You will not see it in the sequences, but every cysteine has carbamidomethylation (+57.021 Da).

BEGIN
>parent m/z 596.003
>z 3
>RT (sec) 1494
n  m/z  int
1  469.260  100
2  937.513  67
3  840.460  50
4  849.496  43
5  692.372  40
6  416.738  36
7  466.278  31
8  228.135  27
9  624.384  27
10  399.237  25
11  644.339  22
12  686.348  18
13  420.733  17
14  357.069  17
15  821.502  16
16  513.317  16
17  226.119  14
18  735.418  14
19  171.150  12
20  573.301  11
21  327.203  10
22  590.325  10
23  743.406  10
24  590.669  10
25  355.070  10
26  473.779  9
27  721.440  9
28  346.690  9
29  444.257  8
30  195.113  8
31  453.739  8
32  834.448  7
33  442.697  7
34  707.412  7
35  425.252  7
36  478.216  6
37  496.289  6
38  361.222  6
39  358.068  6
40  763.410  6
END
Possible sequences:
1. RLEPKPQPPVAEATPR, probability 99%
Mods: none
Chemical formula: C79H132N24O23
Monoisotopic mass: 1784.9897 Da
Bond coverage: 10 of 15
Organism: Homo sapiens
Fragment matches:
int PP 195.113
int PQ 226.119
b6++ 361.222
b3 399.237
b7-NH3++ 416.738
y8++ 420.733
b7++ 425.252
y4 444.257
y9++ 469.260
b8++ 473.779
b4 496.289
y5 573.301
parent-NH3+++ 590.325
b5 624.384
y6 644.339
b6 721.440
y7 743.406
a7 821.502
y8 840.460
b7 849.496
y9 937.513

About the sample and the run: Taxonomy: Homo sapiens. Acquired with HCD fragmentation.